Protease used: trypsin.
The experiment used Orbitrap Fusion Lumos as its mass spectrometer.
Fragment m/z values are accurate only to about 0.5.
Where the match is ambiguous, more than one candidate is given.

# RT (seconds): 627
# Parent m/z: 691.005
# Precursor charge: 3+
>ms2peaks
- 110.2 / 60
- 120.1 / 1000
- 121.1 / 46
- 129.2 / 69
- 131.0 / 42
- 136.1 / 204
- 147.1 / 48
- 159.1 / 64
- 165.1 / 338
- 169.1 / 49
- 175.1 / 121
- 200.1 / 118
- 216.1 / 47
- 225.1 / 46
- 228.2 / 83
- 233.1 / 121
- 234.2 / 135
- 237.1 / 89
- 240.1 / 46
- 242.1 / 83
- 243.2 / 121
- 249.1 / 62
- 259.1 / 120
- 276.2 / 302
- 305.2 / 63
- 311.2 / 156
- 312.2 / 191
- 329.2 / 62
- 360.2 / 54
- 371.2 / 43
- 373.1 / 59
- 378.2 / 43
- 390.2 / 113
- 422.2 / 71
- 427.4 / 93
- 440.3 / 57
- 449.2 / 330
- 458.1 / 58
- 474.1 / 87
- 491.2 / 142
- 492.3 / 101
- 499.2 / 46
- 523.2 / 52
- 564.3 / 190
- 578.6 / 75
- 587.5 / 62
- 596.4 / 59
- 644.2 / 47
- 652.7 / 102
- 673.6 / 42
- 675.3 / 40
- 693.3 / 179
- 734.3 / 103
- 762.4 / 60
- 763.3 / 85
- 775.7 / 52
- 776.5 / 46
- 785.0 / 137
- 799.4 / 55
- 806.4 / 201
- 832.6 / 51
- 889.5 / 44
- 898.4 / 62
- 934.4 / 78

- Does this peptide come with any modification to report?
  No, none to report.

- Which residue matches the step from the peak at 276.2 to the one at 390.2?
  They sit 114.0 apart, and that matches asparagine (N) (residue mass 114.0).

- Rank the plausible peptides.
  FQNLTYLEQQLEDHHR (firm)

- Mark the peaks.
  - 175.1: y1
- 312.2: y2
- 449.2: y3
- 225.1: y3++
- 564.3: y4
- 693.3: y5
- 806.4: y6
- 934.4: y7
- 596.4: y9++
- 652.7: y10++
- 734.3: y11++
- 785.0: y12++
- 898.4: y14++
- 276.2: b2
- 390.2: b3
- 675.3: y5-H2O
- 259.1: b2-NH3
- 373.1: b3-NH3
- 110.2: H immonium
- 120.1: F immonium
- 136.1: Y immonium

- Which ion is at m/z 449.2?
  For m/z 449.2, the assignment is y3: the last 3 residues (HHR), charge 1+.

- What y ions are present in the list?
  y1, y2, y3, y4, y5, y6, y7, y9, y10, y11, y12 and y14.

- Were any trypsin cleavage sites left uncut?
  None were missed.

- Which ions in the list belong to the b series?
  b2 and b3.